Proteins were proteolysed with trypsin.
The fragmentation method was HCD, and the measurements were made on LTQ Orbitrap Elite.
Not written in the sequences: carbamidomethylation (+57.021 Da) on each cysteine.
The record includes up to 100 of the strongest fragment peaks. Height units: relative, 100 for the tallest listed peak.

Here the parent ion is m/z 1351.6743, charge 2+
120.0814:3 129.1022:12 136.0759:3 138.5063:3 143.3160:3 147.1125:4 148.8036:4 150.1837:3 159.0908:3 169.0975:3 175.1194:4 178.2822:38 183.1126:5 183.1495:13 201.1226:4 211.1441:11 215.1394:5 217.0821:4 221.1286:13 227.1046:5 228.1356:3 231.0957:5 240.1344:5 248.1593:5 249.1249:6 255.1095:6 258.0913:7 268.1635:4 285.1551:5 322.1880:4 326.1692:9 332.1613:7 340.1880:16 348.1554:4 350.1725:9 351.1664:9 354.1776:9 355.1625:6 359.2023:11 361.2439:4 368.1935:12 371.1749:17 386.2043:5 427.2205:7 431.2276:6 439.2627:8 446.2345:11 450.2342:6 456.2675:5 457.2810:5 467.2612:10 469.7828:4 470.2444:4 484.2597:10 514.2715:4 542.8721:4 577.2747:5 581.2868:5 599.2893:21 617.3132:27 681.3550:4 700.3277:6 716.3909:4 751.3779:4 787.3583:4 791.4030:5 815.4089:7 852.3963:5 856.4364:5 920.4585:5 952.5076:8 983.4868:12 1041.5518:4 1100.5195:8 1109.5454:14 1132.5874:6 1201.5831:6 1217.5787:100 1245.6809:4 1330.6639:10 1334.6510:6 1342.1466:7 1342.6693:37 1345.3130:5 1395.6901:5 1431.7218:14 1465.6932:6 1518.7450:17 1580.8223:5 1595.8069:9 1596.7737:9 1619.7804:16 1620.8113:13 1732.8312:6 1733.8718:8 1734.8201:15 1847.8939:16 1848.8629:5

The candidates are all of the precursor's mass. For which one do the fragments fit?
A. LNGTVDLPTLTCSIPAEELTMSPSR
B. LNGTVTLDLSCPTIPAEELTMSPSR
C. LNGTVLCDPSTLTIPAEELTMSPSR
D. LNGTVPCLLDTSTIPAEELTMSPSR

D
b and y ions with a match: 12 for A, 13 for B, 13 for C and 17 for D.

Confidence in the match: 99%
Peak assignments:
y1+	175.1194
b2+	228.1356
b3+	285.1551
y3+	359.2023
b4-H2O+	368.1935
int. PCL	371.1749
b4+	386.2043
y4+	446.2345
b5-H2O+	467.2612
int. VPCL	470.2444
int. PCLL	484.2597
y5+	577.2747
int. PCLLDT	700.3277
y14-NH3++	751.3779
y7+	791.4030
y8+	920.4585
y20-H2O++	1100.5195
y20++	1109.5454
y11+	1217.5787
y12+	1330.6639
precursor-H2O++	1342.6693
y13+	1431.7218
y14+	1518.7450
y15+	1619.7804
y16+	1734.8201
y17+	1847.8939